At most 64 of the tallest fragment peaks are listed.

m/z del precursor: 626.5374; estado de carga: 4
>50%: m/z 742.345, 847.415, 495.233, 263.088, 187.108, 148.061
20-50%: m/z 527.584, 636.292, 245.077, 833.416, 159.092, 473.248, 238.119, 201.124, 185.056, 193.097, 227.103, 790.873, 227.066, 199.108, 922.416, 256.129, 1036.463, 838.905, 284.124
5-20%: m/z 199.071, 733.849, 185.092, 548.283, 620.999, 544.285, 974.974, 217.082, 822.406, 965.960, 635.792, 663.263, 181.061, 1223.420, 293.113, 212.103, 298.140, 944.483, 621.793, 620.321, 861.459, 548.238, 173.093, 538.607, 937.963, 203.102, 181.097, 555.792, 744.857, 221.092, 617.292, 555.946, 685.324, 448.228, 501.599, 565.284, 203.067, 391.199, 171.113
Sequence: DGNHTLFHNPHVNPLPTGYEDE (90%)
Mods: none
Molecular formula: C110H155N31O37
Monoisotopic mass: 2502.1200 Da
Intensity explained: 56%
Bonds covered: 10 of 21
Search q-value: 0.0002
From protein: Cytochrome c oxidase subunit 6A1, mitochondrial (Cox6a1, P43024)
Taxon: Mus musculus
Precursor neutral mass: 2502.120 Da
Labelled peaks:
- y(1), 148.061
- internal-PT-CO, 171.113
- internal-PT-H2O, 181.097
- internal-GY-CO, 193.097
- internal-PT, 199.108
- internal-NP, 212.103
- internal-GY, 221.092
- internal-PTG-H2O, 238.119
- y(2)-H2O, 245.077
- internal-PTG, 256.129
- y(2), 263.088
- internal-YE, 293.113
- internal-NPHV, 448.228
- b(13)^3, 495.233
- b(14)^3, 527.584
- internal-PTGYE, 548.238
- b(15)^3, 565.284
- b(11)^2, 635.792
- internal-PTGYED, 663.263
- b(12)^2, 685.324
- b(13)^2, 742.345
- b(14)^2, 790.873
- b(15)-NH3^2, 838.905
- b(15)^2, 847.415
- b(8), 922.416
- b(18)^2, 974.974
- b(9), 1036.463

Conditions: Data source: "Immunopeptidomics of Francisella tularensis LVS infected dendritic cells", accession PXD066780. The peptides were analyzed without enzymatic digestion. The mass spectrometer was Q Exactive.